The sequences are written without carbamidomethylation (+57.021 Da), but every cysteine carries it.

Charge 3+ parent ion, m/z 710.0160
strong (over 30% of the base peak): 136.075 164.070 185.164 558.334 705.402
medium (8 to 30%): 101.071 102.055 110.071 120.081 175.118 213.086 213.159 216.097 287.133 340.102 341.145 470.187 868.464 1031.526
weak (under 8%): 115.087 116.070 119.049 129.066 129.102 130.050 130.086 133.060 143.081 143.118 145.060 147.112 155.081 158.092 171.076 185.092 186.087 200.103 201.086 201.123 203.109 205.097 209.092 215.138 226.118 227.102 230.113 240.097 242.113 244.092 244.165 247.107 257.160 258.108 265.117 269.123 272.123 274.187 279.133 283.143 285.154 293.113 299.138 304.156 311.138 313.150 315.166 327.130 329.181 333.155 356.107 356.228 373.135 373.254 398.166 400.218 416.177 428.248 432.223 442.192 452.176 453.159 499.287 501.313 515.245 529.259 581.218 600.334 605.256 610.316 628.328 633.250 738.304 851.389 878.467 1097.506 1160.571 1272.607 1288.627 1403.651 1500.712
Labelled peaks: {"175.118": "y1 +R", "274.187": "y2 +V", "373.254": "y3 +V", "501.313": "y4 +Q", "558.334": "y5 +G", "705.402": "y6 +F", "868.464": "y7 +Y", "1031.526": "y8 +Y", "1160.571": "y9 +E", "1288.627": "y10 +Q", "1403.651": "y11 +D", "1500.712": "y12 +P", "213.159": "b2 +IV", "428.248": "b5 +SGA", "499.287": "b6 +A", "628.328": "b7 +E", "1097.506": "b11", "158.092": "y1-NH3", "257.160": "y2-NH3", "356.228": "y3-NH3", "610.316": "b7-H2O", "185.164": "a2", "600.334": "a7", "115.087": "internal AA-CO", "129.066": "internal GA", "143.081": "internal AA", "145.060": "internal SG", "185.092": "internal PD-CO", "186.087": "internal GQ", "200.103": "internal GAA", "201.086": "internal AE", "205.097": "internal FG", "209.092": "internal EP-H2O", "213.086": "internal PD", "216.097": "internal SGA", "227.102": "internal EP", "230.113": "internal QE-CO", "240.097": "internal QE-H2O", "244.092": "internal DQ", "258.108": "internal QE", "265.117": "internal EY-CO", "272.123": "internal AAE", "283.143": "internal YF-CO", "285.154": "internal GQV", "287.133": "internal SGAA", "293.113": "internal EY", "299.138": "internal YY-CO", "311.138": "internal YF", "315.166": "internal VSGA", "327.130": "internal YY", "333.155": "internal FGQ", "341.145": "internal PDQ", "373.135": "internal DQE", "432.223": "internal FGQV", "470.187": "internal EPDQ", "633.250": "internal PDQEY", "101.071": "imm. Q", "102.055": "imm. E", "120.081": "imm. F", "136.075": "imm. Y"}
Interpretation: IVSGAAEPDQEYYFGQVVR
Match confidence: firm
Alternatives: none
Monoisotopic mass: 2127.0273 Da

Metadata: The sample was obtained from Rattus norvegicus. Sample details: method: nanoLC-MS/MS, data-dependent acquisition, label-free. Protease: trypsin.